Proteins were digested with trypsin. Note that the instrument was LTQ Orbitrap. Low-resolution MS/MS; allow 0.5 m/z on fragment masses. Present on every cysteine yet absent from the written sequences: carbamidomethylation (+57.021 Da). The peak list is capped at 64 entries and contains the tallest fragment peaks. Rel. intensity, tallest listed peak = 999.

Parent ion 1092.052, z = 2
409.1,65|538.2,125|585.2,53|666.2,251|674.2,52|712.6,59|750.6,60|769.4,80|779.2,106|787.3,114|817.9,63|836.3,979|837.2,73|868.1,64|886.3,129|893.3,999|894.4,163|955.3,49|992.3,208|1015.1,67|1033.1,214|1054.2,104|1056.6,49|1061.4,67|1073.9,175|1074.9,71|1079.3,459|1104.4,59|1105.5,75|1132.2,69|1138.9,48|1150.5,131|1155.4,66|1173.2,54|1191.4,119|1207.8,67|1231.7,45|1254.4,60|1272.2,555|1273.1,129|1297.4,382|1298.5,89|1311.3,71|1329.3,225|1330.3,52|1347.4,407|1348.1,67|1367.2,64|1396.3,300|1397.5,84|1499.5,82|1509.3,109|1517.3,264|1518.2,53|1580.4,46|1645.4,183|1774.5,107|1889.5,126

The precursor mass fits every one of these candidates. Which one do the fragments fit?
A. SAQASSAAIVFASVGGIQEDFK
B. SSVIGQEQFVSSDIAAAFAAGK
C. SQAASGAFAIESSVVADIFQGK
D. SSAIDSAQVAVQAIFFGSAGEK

A fits best. In terms of matched b and y ions, the counts are 23 for A, 2 for B, 3 for C and 2 for D.

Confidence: 99%
Identified fragments: y3 (409.1); y4 (538.2); y5 (666.2); y6 (779.2); y7 (836.3); y8 (893.3); y9 (992.3); y10 (1079.3); y11 (1150.5); y12 (1297.4); y13 (1396.3); b8 (674.2); b9 (787.3); b10 (886.3); b11 (1033.1); b12 (1104.4); b13 (1191.4); b15 (1347.4); b19 (1774.5); b20 (1889.5); y10-H2O (1061.4); y11-H2O (1132.2); b7-H2O (585.2); b9-H2O (769.4); b10-H2O (868.1); b11-H2O (1015.1); b13-H2O (1173.2); b17-H2O (1499.5); y7 13C (837.2); y8 13C (894.4); y12 13C (1298.5)